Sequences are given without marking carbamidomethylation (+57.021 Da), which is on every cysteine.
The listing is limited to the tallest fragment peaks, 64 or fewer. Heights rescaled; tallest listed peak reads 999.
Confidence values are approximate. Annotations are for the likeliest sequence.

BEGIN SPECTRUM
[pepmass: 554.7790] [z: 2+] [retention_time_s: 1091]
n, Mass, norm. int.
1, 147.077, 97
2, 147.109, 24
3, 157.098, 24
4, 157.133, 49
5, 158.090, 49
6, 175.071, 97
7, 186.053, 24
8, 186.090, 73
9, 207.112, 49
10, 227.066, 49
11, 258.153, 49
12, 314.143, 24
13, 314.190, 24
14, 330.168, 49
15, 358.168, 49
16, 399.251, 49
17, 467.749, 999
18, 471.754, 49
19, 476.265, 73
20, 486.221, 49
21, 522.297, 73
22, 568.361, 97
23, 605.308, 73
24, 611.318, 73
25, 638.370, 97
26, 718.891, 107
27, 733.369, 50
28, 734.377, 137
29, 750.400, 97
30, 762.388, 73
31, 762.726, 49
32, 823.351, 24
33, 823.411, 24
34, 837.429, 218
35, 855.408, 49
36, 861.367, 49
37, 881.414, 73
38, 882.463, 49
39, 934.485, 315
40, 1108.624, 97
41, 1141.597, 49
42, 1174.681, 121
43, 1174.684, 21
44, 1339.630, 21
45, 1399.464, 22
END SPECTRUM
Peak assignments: y8++ = 467.749; y8 = 934.485; y7 = 837.429; a2 = 147.077; b2 = 175.071; y6 = 750.400; y4 = 522.297; y6-NH3 = 733.369
Match: SSPSVEEVFK (good, 90%)
PTMs: none
Formula: C49H77N11O18
Precursor error: -1.2 ppm
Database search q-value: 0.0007
Measured neutral mass: 1107.543 Da
Order taken from the database: V5-E6, E7-K10

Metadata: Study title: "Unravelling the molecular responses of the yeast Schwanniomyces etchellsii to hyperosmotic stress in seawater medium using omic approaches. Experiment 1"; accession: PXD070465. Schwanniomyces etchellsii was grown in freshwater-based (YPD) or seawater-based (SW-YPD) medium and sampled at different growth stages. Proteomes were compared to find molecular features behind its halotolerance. Sample details: organism: Schwanniomyces etchellsii; strain: CECT 11406; material: yeast cells. Digestion enzyme: trypsin. Instrument used: TripleTOF 6600+.